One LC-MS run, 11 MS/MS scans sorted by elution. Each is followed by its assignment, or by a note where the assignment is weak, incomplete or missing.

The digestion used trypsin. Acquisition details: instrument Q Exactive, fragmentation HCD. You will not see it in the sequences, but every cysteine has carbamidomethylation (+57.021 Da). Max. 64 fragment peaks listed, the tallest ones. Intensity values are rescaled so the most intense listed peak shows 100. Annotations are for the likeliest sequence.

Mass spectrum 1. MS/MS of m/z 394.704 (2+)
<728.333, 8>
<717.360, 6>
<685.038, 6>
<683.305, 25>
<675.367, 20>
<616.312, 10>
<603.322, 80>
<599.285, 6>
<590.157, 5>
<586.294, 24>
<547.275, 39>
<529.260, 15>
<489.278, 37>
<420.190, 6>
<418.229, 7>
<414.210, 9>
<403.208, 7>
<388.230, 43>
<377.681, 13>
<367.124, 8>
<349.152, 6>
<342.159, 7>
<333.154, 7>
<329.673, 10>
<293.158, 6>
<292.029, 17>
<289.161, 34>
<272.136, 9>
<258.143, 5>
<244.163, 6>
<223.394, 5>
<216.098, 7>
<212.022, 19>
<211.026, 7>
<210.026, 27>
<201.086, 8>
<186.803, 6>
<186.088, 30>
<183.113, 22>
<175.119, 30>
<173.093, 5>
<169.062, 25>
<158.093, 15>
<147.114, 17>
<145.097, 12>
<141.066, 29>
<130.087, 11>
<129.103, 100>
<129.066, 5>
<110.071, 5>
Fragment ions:
- a2, 158.093
- b2-NH3, 169.062
- y1, 175.119
- b2, 186.088
- a3, 272.136
- y2, 289.161
- y5-H2O++, 293.158
- y3, 388.230
- y4, 489.278
- y5-NH3, 586.294
- y5, 603.322
- y6, 717.360
Peptide candidates:
- ANNTVNR, probability 0.95
Theoretical neutral mass: 787.3937 Da; Bonds covered: 6 of 6; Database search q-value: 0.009

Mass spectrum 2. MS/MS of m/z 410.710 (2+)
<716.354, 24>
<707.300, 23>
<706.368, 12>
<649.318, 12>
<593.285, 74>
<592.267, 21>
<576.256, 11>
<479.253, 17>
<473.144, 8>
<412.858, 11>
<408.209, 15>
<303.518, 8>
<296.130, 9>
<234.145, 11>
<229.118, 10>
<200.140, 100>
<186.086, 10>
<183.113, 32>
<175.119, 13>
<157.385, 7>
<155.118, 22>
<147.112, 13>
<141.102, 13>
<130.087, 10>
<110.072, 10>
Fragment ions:
- y1-NH3, 130.087
- y1, 147.112
- internal NA, 186.086
- a2, 200.140
- y2, 234.145
- y4, 408.209
- y5, 479.253
- y6-NH3, 576.256
- y6, 593.285
- y7, 706.368
Peptide candidates:
- NINASSSK, probability 0.95
Theoretical neutral mass: 819.4086 Da; Bonds covered: 6 of 7; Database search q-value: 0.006

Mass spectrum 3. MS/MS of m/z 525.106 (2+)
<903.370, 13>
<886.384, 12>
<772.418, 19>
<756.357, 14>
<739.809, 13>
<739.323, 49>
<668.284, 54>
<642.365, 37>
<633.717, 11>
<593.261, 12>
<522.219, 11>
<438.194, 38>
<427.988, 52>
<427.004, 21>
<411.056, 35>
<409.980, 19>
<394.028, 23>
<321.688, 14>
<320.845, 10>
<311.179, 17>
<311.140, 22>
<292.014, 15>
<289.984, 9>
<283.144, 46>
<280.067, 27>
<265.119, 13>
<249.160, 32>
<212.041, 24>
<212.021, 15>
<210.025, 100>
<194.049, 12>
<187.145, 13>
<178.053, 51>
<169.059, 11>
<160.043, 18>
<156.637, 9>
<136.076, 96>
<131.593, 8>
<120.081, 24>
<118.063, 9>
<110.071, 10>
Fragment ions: no ion series assigned
Peptide candidates: no reliable match

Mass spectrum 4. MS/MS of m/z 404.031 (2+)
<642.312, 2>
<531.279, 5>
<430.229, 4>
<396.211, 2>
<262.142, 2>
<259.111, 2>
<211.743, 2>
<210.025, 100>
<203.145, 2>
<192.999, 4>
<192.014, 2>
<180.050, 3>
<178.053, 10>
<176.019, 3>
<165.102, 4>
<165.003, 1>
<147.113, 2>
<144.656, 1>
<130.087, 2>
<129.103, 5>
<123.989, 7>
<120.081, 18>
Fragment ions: no ion series assigned
Peptide candidates: unknown

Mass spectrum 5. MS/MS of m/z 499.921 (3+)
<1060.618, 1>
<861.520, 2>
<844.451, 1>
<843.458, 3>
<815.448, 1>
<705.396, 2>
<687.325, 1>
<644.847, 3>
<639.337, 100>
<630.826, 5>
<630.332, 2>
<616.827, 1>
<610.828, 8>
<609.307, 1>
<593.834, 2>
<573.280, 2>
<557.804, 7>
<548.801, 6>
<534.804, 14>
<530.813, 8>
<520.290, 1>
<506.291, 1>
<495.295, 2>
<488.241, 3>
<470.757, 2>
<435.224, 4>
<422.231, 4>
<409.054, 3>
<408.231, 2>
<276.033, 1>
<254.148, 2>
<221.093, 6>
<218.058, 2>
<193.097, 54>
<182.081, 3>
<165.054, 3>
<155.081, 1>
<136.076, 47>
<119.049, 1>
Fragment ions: no ion series assigned
Peptide candidates: unidentified

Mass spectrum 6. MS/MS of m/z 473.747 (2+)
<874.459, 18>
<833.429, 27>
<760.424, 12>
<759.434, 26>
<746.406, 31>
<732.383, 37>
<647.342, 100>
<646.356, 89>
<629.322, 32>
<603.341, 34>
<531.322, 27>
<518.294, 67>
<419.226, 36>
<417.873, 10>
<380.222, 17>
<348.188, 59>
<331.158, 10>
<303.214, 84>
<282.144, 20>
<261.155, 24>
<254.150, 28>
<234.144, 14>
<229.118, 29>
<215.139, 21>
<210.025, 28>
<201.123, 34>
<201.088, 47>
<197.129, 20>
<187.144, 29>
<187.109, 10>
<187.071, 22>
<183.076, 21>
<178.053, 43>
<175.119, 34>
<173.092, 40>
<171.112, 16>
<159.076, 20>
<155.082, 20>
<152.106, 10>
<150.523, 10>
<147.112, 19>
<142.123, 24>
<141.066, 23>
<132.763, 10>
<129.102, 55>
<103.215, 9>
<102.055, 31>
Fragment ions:
- a1, 102.055
- y1-H2O, 129.102
- y1, 147.112
- a2, 173.092
- b2-H2O, 183.076
- b2, 201.088
- y2, 261.155
- b3-H2O, 282.144
- y3-NH3, 331.158
- y3, 348.188
- y5, 518.294
- y6-H2O, 629.322
- y6, 647.342
- y7, 746.406
Peptide candidates:
- EAVEGLSNK, probability 0.95
Theoretical neutral mass: 945.4767 Da; Bonds covered: 6 of 8; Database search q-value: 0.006

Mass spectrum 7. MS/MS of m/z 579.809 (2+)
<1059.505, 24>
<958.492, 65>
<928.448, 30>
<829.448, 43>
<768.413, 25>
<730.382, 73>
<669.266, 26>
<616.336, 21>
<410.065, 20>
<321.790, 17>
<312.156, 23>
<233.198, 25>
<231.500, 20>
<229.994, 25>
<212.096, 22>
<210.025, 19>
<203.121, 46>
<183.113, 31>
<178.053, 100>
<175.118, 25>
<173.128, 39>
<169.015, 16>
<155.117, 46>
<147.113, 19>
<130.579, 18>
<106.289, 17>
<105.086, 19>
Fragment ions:
- a2, 173.128
- y1, 175.118
- b2-H2O, 183.113
- b3-H2O, 312.156
- y5, 616.336
- y6, 730.382
- y7, 829.448
- y8, 958.492
Peptide candidates:
- VTEVNQLAER, probability 0.98
Theoretical neutral mass: 1157.6041 Da; Bonds covered: 5 of 9; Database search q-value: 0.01

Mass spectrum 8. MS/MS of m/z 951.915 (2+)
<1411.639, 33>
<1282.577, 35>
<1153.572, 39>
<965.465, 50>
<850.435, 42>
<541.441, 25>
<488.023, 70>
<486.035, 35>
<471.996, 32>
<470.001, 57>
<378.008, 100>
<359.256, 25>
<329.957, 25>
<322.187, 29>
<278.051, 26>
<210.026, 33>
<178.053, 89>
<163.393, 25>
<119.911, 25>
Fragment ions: no ion series assigned
Peptide candidates: none found

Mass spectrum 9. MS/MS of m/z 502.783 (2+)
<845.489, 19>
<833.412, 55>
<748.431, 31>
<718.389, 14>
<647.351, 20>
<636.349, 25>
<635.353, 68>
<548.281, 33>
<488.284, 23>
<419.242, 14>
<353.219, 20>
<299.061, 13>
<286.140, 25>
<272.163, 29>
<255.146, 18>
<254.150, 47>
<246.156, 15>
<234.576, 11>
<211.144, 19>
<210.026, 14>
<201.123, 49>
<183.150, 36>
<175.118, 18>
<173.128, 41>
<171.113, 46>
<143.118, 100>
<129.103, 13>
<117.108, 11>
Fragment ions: no ion series assigned
Peptide candidates: no peptide assigned
Several fragments fit a peptide of similar m/z: GIDAVEFPR [z=2] - b2 171.113, y1 175.118, b3 286.140, y3 419.242, y4 548.281, y5 647.351, y6 718.389, y7 833.412

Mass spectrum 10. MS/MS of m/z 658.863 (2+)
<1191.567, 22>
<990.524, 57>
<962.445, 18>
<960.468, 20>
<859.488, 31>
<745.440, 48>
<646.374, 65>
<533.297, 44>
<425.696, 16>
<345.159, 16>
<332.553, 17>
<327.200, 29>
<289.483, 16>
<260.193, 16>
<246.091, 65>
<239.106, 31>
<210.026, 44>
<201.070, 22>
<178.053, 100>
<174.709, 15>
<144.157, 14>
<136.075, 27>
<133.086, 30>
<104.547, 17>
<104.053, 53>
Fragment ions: no ion series assigned
Peptide candidates: unidentified

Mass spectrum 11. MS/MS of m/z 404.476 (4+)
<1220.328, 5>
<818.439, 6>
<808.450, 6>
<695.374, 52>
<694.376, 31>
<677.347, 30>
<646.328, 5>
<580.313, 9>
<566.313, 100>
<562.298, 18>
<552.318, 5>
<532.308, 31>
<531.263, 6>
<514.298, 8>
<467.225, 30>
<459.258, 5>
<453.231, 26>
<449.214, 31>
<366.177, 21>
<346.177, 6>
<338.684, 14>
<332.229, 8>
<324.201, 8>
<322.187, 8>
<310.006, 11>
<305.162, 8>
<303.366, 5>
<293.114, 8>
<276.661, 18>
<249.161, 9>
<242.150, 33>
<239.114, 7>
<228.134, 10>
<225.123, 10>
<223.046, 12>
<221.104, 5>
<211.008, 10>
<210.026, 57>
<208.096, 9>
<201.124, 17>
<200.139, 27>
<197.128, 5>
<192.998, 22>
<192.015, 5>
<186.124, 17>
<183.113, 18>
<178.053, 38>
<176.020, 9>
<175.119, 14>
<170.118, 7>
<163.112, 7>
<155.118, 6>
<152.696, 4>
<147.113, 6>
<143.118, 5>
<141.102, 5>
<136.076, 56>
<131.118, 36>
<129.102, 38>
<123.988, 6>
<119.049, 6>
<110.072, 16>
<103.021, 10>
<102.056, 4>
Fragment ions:
- E immonium, 102.056
- H immonium, 110.072
- y1-H2O, 129.102
- Y immonium, 136.076
- y1, 147.113
- a2, 201.124
- y3, 332.229
- b3, 366.177
- b4-H2O, 449.214
- b4, 467.225
- y5-H2O, 514.298
- y5, 532.308
- a5, 552.318
- b5-H2O, 562.298
- b5, 580.313
- y6, 695.374
- y7, 808.450
Peptide candidates:
- DIHTILNLYEAGKK, probability 0.98
Theoretical neutral mass: 1613.8777 Da; Bonds covered: 8 of 13; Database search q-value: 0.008